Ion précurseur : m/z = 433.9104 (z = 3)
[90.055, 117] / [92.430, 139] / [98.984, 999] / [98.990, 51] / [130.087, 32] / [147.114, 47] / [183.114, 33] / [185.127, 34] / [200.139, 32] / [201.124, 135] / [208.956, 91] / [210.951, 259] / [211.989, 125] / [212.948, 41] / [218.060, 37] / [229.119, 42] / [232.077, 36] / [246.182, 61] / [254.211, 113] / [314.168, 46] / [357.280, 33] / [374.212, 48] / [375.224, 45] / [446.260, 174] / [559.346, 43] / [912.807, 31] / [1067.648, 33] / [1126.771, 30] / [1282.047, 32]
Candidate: DLNLDGIIAEVK (0.99)
Theoretical neutral mass: 1298.7082 Da; Precursor error: +0.9 ppm; Matched intensity: 20%; Bonds covered: 6 of 11; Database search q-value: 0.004; From protein: Keratin, type II cuticular Hb4 (Krt84, Q99M73); Position in protein: 335-346; Residues whose order the peaks leave open: D1-L2, N3-I7
Fragment ions: y1-NH3 at 130.087 | y1 at 147.114 | a2 at 201.124 | b2 at 229.119 | y2 at 246.182 | y3 at 375.224 | y4 at 446.260 | y5 at 559.346

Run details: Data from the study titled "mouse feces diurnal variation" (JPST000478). Organism(s): Mus musculus. Recorded for this sample: material: feces. The sample was digested using trypsin. Spectra from Q Exactive.